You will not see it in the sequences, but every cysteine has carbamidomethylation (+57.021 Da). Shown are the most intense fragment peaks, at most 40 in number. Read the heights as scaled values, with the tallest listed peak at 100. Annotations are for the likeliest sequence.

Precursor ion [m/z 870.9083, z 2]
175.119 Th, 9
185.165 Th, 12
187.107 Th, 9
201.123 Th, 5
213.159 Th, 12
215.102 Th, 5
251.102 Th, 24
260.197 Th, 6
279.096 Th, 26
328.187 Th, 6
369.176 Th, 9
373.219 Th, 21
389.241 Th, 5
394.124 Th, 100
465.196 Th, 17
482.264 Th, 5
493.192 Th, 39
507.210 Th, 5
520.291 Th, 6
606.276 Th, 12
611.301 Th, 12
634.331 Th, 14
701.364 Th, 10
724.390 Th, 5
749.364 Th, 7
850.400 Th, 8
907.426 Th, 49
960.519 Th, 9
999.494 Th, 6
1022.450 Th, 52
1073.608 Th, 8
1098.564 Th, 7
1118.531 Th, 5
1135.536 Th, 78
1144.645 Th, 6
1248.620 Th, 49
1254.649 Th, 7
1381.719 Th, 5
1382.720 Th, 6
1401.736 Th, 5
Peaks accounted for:
175.119 → y1 +R
373.219 → y3 +PT
520.291 → y4 +F
634.331 → y5 +N
749.364 → y6 +D
850.400 → y7 +T
907.426 → y8 +G
1022.450 → y9 +D
1135.536 → y10 +L
1248.620 → y11 +I
279.096 → b2 +DY
394.124 → b3 +D
493.192 → b4 +V
606.276 → b5 +I
251.102 → a2
465.196 → a4
185.165 → VI-CO internal
187.107 → DV-CO internal
213.159 → VI internal
215.102 → DV internal
328.187 → DVI internal
Peptide matches:
1. DYDVILDGTDNFPTR (confidence 99%)
Elemental formula: C76H113N19O28 | Theoretical neutral mass: 1739.8002 Da | Matched intensity: 81% | Source protein: Molybdopterin-synthase adenylyltransferase (moeB, O67348) | Residues: 121-135 | Species: Aquifex aeolicus | Measured neutral mass: 1739.802 Da | Order not fixed by the main ion series: D1-Y2, P13-T14

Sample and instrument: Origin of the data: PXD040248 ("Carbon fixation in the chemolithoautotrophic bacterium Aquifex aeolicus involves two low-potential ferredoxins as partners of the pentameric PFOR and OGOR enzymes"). The biological source of the sample is Aquifex aeolicus. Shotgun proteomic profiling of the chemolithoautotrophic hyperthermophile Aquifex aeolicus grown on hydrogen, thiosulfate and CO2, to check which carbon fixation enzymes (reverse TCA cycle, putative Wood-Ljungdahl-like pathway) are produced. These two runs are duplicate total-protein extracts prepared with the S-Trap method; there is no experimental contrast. Sample conditions: strain: VF5; material: cells; medium: SME mineral medium with thiosulfate under H2/CO2; time: late exponential phase; extract: total protein extract (5% SDS), S-Trap digestion. Cleaved with trypsin. Spectra from Q Exactive, fragmentation method HCD.